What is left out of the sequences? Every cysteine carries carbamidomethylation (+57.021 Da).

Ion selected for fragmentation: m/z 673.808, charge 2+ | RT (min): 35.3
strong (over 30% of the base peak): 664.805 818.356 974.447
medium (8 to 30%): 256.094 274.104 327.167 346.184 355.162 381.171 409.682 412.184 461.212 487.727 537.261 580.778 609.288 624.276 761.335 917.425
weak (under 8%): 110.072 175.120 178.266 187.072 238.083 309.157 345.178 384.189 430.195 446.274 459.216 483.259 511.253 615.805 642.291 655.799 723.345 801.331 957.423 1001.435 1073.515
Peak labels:
* 175.120 = y1 +R
* 346.184 = y3 +NG
* 461.212 = y4 +D
* 624.276 = y5 +Y
* 761.335 = y6 +H
* 381.171 = y6++
* 818.356 = y7 +G
* 409.682 = y7++
* 917.425 = y8 +V
* 459.216 = y8++
* 974.447 = y9 +G
* 487.727 = y9++
* 1073.515 = y10 +V
* 537.261 = y10++
* 580.778 = y11++ +S
* 609.288 = y12++ +G
* 187.072 = b2 +EG
* 274.104 = b3 +S
* 430.195 = b5 +VG
* 723.345 = b8 +VGH
* 1001.435 = b10 +YD
* 801.331 = y7-NH3
* 957.423 = y9-NH3
* 256.094 = b3-H2O
* 355.162 = b4-H2O
* 412.184 = b5-H2O
* 511.253 = b6-H2O
* 664.805 = precursor-H2O++
* 110.072 = imm H
Shortlist:
#1 EGSVGVGHYDNGR [0.99]
PTMs: none
Intensity explained: 89%
Cleavages seen: 11 of 12
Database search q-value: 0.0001
Measured neutral mass: 1345.601 Da
Order not shown by the fragments: N11-G12

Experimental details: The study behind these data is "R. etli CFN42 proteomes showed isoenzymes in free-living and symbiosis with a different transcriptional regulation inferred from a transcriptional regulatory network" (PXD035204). Species of origin: Rhizobium etli CFN 42. The protein sample was treated with trypsin for digestion. Mass spectrometer: LTQ. Fragmentation method: HCD.